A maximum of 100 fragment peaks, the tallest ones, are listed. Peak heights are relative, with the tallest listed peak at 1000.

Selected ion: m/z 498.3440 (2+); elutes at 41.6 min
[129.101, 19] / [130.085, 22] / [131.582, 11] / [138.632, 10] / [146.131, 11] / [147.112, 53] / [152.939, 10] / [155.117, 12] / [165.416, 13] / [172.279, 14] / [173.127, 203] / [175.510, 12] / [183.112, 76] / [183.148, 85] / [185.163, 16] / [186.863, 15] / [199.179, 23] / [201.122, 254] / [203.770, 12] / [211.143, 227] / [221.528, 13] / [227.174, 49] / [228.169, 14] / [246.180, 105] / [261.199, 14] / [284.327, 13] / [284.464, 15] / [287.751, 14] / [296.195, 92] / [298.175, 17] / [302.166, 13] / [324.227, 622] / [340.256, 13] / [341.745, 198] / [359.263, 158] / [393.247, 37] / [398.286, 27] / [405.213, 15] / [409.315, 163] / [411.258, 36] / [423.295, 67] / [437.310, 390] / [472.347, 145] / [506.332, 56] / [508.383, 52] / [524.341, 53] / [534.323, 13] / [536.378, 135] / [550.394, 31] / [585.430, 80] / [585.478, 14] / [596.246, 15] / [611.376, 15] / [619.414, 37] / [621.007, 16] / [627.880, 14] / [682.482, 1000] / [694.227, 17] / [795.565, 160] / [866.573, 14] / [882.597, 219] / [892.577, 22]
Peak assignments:
- 129.101: y1-H2O
- 130.085: y1-NH3
- 147.112: y1
- 173.127: a2
- 183.112: b2-H2O
- 183.148: int(IP-CO)
- 199.179: int(LL-CO)
- 201.122: b2
- 211.143: int(IP)
- 227.174: int(LL)
- 228.169: y2-H2O
- 246.180: y2
- 296.195: b3-H2O
- 298.175: int(SIP)
- 324.227: int(IPL)
- 340.256: int(LLI)
- 341.745: y6^2
- 359.263: y3
- 393.247: b4-H2O
- 398.286: y7^2
- 411.258: b4
- 437.310: int(IPLL)
- 472.347: y4
- 506.332: b5-H2O
- 524.341: b5
- 536.378: int(PLLIV)
- 585.430: y5
- 619.414: b6-H2O
- 682.482: y6
- 795.565: y7
- 882.597: y8
Best hit: ISIPLLIVK 99%
Molecular formula: C49H90N10O11; Theoretical neutral mass: 994.6791 Da; Backbone bonds with an ion: 8 of 8; Species: Flavobacterium johnsoniae; Measured neutral mass: 994.673 Da

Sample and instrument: This one is from Flavobacterium johnsoniae UW101. Digestion of the proteins employed trypsin. Analysis was carried out on Orbitrap Fusion Lumos.